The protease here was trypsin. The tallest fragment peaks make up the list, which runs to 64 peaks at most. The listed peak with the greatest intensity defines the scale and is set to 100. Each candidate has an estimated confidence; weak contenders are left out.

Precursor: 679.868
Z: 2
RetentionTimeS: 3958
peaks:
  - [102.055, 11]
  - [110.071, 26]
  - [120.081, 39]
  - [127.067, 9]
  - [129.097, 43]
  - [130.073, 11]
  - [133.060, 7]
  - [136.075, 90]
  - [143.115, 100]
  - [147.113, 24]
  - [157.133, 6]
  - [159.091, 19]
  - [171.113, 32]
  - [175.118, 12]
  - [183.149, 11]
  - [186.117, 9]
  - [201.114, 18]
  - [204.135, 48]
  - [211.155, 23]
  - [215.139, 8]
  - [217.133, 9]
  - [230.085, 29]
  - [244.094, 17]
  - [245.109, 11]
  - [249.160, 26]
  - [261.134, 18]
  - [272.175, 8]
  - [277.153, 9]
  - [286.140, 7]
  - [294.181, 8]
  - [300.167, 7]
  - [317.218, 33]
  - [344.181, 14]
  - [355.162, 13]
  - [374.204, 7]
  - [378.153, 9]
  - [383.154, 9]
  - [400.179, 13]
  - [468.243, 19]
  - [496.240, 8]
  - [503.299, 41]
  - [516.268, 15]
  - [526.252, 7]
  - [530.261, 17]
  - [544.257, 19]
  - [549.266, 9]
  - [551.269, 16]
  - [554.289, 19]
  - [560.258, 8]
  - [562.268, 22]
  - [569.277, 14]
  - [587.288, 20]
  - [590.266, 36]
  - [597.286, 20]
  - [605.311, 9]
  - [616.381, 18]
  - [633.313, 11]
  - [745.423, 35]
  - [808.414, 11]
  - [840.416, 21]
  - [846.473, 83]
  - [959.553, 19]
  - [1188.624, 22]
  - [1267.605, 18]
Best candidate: GLDNLTEIWLGK (prob. 99%)
Modified residues: none
Elemental formula: C62H99N15O19
Calculated mass: 1357.7242 Da
Share of listed intensity explained: 44%
Precursor neutral mass: 1357.721 Da
Fragment assignments:
y1+: 147.11
y2+: 204.14
y3+: 317.22
y4+: 503.30
y5+: 616.38
y6+: 745.42
y7+: 846.47
y8+: 959.55
y10+: 1188.62
b2+: 171.11
b3+: 286.14
b4+: 400.18
b4-NH3+: 383.15
b5-NH3+: 496.24
b6-NH3+: 597.29
a2+: 143.12
internal LT: 215.14
internal LTE: 344.18
internal TEIW: 530.26
Imm-E: 102.06
Imm-W: 159.09